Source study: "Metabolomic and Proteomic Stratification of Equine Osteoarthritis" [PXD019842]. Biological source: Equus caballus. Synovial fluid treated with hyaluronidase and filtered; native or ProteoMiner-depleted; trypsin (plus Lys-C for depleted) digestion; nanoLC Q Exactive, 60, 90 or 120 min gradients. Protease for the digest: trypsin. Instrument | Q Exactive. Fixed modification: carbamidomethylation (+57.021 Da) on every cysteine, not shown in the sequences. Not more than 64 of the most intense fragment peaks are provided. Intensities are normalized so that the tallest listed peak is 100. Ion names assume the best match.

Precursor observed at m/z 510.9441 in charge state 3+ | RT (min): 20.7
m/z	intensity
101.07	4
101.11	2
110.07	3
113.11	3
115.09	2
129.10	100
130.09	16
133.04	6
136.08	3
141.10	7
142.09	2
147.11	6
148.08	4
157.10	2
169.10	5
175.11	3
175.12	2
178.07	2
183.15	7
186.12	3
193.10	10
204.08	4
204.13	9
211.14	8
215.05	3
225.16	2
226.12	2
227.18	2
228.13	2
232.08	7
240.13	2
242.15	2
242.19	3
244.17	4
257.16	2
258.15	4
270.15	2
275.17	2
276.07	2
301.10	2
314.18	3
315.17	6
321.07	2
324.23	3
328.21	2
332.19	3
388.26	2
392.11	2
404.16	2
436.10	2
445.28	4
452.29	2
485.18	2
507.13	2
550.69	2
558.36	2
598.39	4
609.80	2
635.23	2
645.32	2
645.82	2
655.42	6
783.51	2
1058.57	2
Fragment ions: -
Call: no peptide assigned
Neutral mass: 1529.810 Da